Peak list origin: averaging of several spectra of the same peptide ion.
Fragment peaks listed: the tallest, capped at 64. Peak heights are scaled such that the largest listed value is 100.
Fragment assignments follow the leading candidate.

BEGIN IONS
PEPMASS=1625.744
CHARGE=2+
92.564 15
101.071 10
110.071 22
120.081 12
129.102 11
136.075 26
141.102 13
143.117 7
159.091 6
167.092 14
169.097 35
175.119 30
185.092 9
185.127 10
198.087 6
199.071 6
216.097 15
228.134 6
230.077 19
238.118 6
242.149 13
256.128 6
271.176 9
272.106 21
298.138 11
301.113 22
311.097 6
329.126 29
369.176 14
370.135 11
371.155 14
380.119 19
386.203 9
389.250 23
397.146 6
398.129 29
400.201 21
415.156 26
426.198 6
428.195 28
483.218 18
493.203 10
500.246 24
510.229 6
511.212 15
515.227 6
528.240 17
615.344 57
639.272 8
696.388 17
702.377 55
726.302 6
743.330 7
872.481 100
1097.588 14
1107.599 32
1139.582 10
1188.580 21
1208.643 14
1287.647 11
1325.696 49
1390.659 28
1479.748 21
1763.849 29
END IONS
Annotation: {"y1": 175.119, "y3": 389.250, "y5": 615.344, "y6": 702.377, "y8": 872.481, "y11": 1188.580, "y12": 1287.647, "y13": 1390.659, "y16": 1763.849, "b2": 230.077, "b3": 301.113, "b5": 415.156, "b6": 528.240, "b8": 743.330, "b5-H2O": 397.146, "b5-NH3": 398.129, "b6-H2O": 510.229, "b6-NH3": 511.212, "b7-NH3": 639.272, "b8-NH3": 726.302, "a6": 500.246, "int. PA-CO": 141.102, "int. PA": 169.097, "int. SP": 185.092, "int. QS-H2O": 198.087, "int. QS": 216.097, "int. GGL": 228.134, "int. SPA-H2O": 238.118, "int. LQ": 242.149, "int. SPA": 256.128, "int. PAC": 272.106, "int. PACG": 329.126, "int. GLQS": 386.203, "int. PACGV": 428.195, "imm. Q": 101.071, "imm. Y": 136.075}
Match: NDAGGLQSPACGVVCDPYICVNSDGISPELTR (0.90)
PTMs: none | Intensity explained: 66% | Taxon: Escherichia coli

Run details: The biological source of the sample is Escherichia coli. Acquired with HCD fragmentation.